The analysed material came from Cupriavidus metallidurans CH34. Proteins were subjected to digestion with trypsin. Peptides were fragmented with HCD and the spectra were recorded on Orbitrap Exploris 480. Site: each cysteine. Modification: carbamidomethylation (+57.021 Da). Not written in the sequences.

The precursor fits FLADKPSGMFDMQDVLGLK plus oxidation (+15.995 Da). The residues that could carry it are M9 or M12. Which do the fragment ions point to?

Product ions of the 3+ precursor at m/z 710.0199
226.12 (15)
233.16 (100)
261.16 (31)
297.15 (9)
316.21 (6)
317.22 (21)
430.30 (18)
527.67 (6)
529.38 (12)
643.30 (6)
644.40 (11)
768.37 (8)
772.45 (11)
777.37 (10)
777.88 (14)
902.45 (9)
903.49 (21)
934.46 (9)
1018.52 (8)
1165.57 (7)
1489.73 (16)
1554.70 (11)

The location is M9: FLADKPSGM(+15.99)FDMQDVLGLK. Looking at y8 at 903.49 and y9 at 1018.52, the match is with M9, not with M12.

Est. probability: 0.99
Ions assigned:
ion	m/z
a2	233.16
b2	261.16
y3	317.22
y4	430.30
y6	644.40
y14-H2O 2+	768.37
y7	772.45
y14 2+	777.37
y14 2+ M+1	777.88
y17-CH4SO 2+	902.45
y8	903.49
y17 2+	934.46
y9	1018.52
y14-CH4SO	1489.73